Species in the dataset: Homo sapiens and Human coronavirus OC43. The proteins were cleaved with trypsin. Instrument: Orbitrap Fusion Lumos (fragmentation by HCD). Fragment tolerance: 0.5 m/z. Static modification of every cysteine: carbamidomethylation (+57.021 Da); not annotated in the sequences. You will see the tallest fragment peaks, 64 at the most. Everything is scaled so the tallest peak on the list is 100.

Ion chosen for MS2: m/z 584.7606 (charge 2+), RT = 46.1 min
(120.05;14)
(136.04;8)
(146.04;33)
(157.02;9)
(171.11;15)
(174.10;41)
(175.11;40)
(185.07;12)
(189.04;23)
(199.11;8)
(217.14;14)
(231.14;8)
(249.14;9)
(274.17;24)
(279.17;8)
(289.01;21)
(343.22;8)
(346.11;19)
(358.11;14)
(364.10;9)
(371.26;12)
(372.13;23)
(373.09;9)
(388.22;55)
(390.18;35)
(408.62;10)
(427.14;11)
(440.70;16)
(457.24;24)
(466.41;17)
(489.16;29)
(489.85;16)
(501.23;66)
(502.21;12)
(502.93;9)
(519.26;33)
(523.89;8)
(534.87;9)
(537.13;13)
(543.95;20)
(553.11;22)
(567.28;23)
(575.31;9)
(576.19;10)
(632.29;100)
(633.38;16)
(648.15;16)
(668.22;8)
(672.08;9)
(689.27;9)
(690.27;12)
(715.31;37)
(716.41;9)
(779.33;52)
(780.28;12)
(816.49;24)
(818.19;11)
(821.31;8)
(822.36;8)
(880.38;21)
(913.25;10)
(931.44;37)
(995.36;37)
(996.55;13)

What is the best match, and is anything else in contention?
[Acetyl]-MDTM[Oxidation]MLNVR
Estimated probability: 98%

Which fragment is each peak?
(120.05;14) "unknown"
(136.04;8) "unknown"
(146.04;33) "a1"
(157.02;9) "y1-H2O"
(171.11;15) "unknown"
(174.10;41) "b1"
(175.11;40) "y1"
(185.07;12) "unknown"
(189.04;23) "unknown"
(199.11;8) "unknown"
(217.14;14) "unknown"
(231.14;8) "unknown"
(249.14;9) "unknown"
(274.17;24) "y2"
(279.17;8) "unknown"
(289.01;21) "b2"
(343.22;8) "unknown"
(346.11;19) "unknown"
(358.11;14) "unknown"
(364.10;9) "unknown"
(371.26;12) "unknown"
(372.13;23) "b3-H2O"
(373.09;9) "unknown"
(388.22;55) "y3"
(390.18;35) "b3 or y6^2+"
(408.62;10) "unknown"
(427.14;11) "unknown"
(440.70;16) "y7^2+"
(457.24;24) "unknown"
(466.41;17) "unknown"
(489.16;29) "unknown"
(489.85;16) "unknown"
(501.23;66) "y4"
(502.21;12) "y4 isotope"
(502.93;9) "unknown"
(519.26;33) "unknown"
(523.89;8) "unknown"
(534.87;9) "unknown"
(537.13;13) "b4"
(543.95;20) "unknown"
(553.11;22) "unknown"
(567.28;23) "unknown"
(575.31;9) "unknown"
(576.19;10) "unknown"
(632.29;100) "y5"
(633.38;16) "y5 isotope"
(648.15;16) "unknown"
(668.22;8) "b5"
(672.08;9) "unknown"
(689.27;9) "unknown"
(690.27;12) "unknown"
(715.31;37) "unknown"
(716.41;9) "unknown"
(779.33;52) "y6"
(780.28;12) "y6 isotope"
(816.49;24) "unknown"
(818.19;11) "unknown"
(821.31;8) "unknown"
(822.36;8) "unknown"
(880.38;21) "y7"
(913.25;10) "unknown"
(931.44;37) "unknown"
(995.36;37) "y8"
(996.55;13) "y8 isotope"